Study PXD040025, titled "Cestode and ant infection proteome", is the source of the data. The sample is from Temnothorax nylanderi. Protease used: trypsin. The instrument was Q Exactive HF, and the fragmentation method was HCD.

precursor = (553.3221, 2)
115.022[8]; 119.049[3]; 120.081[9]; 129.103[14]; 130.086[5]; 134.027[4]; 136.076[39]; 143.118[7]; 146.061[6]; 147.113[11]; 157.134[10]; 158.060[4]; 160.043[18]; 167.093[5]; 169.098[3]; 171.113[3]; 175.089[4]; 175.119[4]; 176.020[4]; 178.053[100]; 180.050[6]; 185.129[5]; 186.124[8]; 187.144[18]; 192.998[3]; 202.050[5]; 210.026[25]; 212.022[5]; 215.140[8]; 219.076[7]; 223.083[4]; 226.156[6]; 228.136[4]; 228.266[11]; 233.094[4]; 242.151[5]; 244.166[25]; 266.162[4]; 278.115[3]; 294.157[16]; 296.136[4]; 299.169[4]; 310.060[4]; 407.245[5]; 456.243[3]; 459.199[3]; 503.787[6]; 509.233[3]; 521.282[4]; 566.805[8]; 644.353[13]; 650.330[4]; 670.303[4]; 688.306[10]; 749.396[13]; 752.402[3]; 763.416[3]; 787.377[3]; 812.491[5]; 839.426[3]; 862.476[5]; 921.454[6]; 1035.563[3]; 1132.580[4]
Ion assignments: y(1)-H2O at 129.10, y(1)-NH3 at 130.09, y(1) at 147.11, y(2)-H2O at 226.16, y(2) at 244.17, a(2) at 266.16, b(2) at 294.16, b(3) at 407.25, y(8) 2+ at 503.79, b(4) at 521.28, b(6) at 749.40, y(7) at 812.49, b(7) at 862.48
Call: VH[+57.0215]LNIDLPK
Chance of being right: 65%
Other contenders: [+57.0215]-VHLNIDLPK, probability 10%